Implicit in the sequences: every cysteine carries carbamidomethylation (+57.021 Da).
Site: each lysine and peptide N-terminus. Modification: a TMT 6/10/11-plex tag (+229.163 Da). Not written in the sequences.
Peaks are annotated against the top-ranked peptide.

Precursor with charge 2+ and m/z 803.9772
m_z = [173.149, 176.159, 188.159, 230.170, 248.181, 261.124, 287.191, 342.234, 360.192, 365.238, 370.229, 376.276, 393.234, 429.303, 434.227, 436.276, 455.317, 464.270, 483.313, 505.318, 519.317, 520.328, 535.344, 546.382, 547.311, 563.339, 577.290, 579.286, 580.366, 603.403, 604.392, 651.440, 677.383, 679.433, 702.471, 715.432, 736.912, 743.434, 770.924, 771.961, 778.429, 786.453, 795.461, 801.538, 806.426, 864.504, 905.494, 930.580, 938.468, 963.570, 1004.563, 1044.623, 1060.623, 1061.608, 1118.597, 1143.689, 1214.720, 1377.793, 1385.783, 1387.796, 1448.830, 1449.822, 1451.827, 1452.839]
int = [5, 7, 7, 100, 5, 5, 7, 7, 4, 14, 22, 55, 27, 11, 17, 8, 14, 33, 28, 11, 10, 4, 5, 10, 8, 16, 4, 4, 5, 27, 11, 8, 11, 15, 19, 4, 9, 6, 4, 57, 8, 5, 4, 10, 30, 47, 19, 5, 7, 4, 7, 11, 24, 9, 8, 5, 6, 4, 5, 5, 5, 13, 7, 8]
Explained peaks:
376.276: y1
546.382: y3
603.403: y4
702.471: y5
801.538: y6
930.580: y7
1044.623: y8
1143.689: y9
1214.720: y10
393.234: b1
464.270: b2
563.339: b3
677.383: b4
806.426: b5
905.494: b6
1004.563: b7
1118.597: b9
365.238: a1
436.276: a2
535.344: a3
778.429: a5
230.170: whole tag
Best hit: YAVNEVVGGIK
Match probability: 90%
Mods: only the fixed ones
Molecular formula: C68[13C]8H125N15[15N]2O20
Calculated monoisotopic mass: 1605.9496 Da
Error: -6.1 ppm
Protein match: Mortality factor 4-like protein 2 (Morf4l2, Q9R0Q4)
Protein positions: 177-187
Cleavage: one end was not made by the enzyme
Order taken from the database: none

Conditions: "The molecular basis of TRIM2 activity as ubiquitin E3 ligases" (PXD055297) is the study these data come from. The study covers Homo sapiens and Mus musculus. Recorded for this sample: method: TMT isobaric labelling, high pH reversed-phase fractionation, nanoLC-MS/MS DDA; fraction: fraction 3. The digest was prepared with trypsin. Fragmented using HCD.